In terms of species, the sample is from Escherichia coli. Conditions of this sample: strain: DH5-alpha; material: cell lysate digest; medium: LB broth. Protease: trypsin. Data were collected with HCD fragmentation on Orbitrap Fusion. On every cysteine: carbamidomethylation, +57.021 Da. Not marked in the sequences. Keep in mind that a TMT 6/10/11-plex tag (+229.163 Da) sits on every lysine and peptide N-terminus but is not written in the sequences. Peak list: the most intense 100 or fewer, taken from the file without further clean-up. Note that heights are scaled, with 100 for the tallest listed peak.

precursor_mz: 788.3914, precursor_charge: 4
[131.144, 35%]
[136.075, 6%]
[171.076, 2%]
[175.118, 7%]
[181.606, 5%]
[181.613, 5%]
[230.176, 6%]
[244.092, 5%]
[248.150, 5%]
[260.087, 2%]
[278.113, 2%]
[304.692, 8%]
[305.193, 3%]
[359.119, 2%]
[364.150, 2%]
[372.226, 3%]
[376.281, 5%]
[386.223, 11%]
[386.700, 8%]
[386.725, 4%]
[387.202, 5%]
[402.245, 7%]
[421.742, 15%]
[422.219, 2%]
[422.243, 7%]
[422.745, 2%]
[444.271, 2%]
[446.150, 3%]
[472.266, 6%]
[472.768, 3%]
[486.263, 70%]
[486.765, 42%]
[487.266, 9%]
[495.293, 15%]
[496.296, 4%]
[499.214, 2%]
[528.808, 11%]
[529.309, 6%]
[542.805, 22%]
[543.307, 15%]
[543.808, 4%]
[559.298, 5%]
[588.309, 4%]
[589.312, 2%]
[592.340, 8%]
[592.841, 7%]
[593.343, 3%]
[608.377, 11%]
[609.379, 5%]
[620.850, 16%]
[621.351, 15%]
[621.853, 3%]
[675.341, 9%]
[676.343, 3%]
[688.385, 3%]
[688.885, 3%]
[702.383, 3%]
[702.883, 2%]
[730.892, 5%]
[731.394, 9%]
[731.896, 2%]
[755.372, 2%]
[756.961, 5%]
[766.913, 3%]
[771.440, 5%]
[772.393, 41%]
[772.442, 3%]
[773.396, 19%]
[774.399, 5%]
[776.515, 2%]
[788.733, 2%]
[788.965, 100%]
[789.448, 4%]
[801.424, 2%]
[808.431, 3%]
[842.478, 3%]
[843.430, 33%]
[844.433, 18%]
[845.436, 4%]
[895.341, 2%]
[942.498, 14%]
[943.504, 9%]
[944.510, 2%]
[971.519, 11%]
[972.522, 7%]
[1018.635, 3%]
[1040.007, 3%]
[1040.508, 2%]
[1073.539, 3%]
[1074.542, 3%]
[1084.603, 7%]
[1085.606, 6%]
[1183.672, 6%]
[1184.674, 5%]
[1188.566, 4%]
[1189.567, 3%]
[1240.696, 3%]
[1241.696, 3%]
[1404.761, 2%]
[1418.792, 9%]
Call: GAHIYAEIVGYGATSDGADMVAPSGEGAVR
Certainty: 0.99
Mods: only the fixed ones | Molecular formula: C133[13C]4H213N36[15N]O46S | Theoretical neutral mass: 3149.5291 Da | Precursor error: +2.4 ppm | Backbone bonds with an ion: 19 of 29 | Protein: 3-oxoacyl-[acyl-carrier-protein] synthase 1 (fabB, P0A953) | Neutral mass: 3149.536 Da | Residues whose order the peaks leave open: G1-H3, A13-A18, G25-E26, G27-V29
Interpreted peaks: 131.144 is reporter, 136.075 is Imm-Y, 175.118 is y1, 244.092 is DGA internal, 248.150 is b3 2+, 260.087 is SDG internal, 278.113 is GYG internal, 304.692 is b4 2+, 305.193 is b4 2+ 13C, 359.119 is DGAD internal, 364.150 is YAE internal, 386.223 is b5 2+, 386.700 is y8 2+, 386.725 is b5 2+ 13C, 387.202 is y8 2+ 13C, 402.245 is y4, 421.742 is b6 2+, 422.219 is y9 2+, 422.243 is b6 2+ 13C, 422.745 is b6 2+ 13C2, 486.263 is b7 2+, 486.765 is b7 2+ 13C, 487.266 is b7 2+ 13C2, 495.293 is b3, 496.296 is b3 13C, 499.214 is PSGEGA internal, 542.805 is b8 2+, 543.307 is b8 2+ 13C, 543.808 is b8 2+ 13C2, 588.309 is y6, 589.312 is y6 13C, 592.340 is b9 2+, 592.841 is b9 2+ 13C, 593.343 is b9 2+ 13C2, 608.377 is b4, 609.379 is b4 13C, 620.850 is b10 2+, 621.351 is b10 2+ 13C, 621.853 is b10 2+ 13C2, 675.341 is y7, 676.343 is y7 13C, 702.383 is b11 2+, 702.883 is b11 2+ 13C, 730.892 is b12 2+, 755.372 is y8-NH3, 771.440 is b5, 772.393 is y8, 772.442 is b5 13C, 773.396 is y8 13C, 774.399 is y8 13C2, 842.478 is b6, 843.430 is y9, 844.433 is y9 13C, 845.436 is y9 13C2, 942.498 is y10, 943.504 is y10 13C, 944.510 is y10 13C2, 971.519 is b7, 972.522 is b7 13C, 1073.539 is y11, 1074.542 is y11 13C, 1084.603 is b8, 1085.606 is b8 13C, 1183.672 is b9, 1184.674 is b9 13C, 1188.566 is y12, 1189.567 is y12 13C, 1240.696 is b10, 1241.696 is b10 13C